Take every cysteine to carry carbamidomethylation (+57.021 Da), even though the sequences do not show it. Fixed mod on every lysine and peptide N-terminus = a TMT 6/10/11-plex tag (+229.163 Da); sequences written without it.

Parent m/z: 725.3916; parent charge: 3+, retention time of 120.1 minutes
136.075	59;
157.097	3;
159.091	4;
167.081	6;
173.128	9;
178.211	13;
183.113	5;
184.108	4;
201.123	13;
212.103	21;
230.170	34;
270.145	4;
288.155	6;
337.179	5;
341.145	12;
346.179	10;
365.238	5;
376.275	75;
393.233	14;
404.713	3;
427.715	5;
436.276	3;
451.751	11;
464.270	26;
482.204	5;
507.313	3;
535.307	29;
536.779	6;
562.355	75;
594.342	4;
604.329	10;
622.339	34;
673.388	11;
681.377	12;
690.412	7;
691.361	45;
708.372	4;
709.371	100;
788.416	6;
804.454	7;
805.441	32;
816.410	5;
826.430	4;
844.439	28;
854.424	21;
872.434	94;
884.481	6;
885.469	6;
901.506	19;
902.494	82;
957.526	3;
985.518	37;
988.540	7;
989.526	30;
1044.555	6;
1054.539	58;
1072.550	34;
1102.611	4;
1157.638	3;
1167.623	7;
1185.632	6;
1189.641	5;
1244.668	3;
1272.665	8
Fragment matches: y(1) 376.275, y(2) 562.355, y(4) 805.441, y(5) 902.494, y(5)^2+ 451.751, y(6) 989.526, y(7) 1102.611, y(8) 1189.641, b(1) 393.233, b(2) 464.270, b(3) 535.307, b(4) 622.339, b(5) 709.371, b(6) 872.434, b(7) 985.518, b(8) 1072.550, b(9) 1185.632, b(10) 1272.665, y(3)-18 673.388, y(4)-17 788.416, y(5)-18 884.481, y(5)-17 885.469, b(4)-18 604.329, b(5)-18 691.361, b(6)-18 854.424, b(8)-18 1054.539, b(9)-18 1167.623, a(1) 365.238, a(2) 436.276, a(3) 507.313, a(4) 594.342, a(5) 681.377, a(6) 844.439, a(7) 957.526, a(8) 1044.555, a(9) 1157.638, a(10) 1244.668, internal LS-28 173.128, internal LS-18 183.113, internal PN-28 184.108, internal LS 201.123, internal PN 212.103, internal SLS-18 270.145, internal SLS 288.155, internal PNE 341.145, imm Y 136.075, imm W 159.091, tag ion 230.170
Possible sequences:
1. YAASSYLSLSPNEWK: 0.99
Elemental formula: C95[13C]8H154N20[15N]2O29
Precursor mass error: +3.2 ppm
Intensity explained: 91%
Backbone bonds with an ion: 13 of 14
Neutral mass: 2173.153 Da

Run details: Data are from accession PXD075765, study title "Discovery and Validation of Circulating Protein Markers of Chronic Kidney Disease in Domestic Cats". Species of origin: Felis catus. Cleaved with trypsin. MS/MS acquired on Orbitrap Fusion Lumos.